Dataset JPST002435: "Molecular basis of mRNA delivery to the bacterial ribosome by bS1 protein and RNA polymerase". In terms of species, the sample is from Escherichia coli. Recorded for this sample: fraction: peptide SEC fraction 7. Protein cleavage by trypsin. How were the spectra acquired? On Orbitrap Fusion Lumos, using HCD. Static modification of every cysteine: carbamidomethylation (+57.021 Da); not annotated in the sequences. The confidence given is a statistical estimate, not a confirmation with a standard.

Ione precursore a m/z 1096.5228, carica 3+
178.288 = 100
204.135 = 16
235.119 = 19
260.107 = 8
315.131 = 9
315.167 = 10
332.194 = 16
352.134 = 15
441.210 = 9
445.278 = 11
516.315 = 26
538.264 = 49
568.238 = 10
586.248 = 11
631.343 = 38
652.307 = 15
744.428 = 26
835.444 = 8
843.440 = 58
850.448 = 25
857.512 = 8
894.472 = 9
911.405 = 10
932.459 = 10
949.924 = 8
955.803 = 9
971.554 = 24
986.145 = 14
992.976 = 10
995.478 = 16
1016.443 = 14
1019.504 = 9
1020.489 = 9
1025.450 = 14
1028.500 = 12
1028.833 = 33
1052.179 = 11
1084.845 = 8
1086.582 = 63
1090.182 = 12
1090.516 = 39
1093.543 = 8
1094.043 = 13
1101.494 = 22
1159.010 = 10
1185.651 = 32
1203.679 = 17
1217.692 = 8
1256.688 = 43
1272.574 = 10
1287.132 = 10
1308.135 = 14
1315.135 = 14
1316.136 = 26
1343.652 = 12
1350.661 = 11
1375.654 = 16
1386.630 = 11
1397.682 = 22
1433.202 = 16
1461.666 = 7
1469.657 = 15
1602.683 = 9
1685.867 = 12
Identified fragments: y8 at 894.472; y11 at 1203.679; y15 at 1685.867; y15^2 at 843.440; y24^2 at 1316.136; b6 at 586.248; b16 at 1602.683; y17-18^2 at 992.976; b6-18 at 568.238; prec-18^3 at 1090.516; internal-GEQ at 315.131
Proposed peptides:
1. GDGEQVAGGETVANW[Oxidation]DPHTM[Oxidation]PVITEVSGFVR (0.35)
2. anything else (0.65)
Measured neutral mass: 3286.547 Da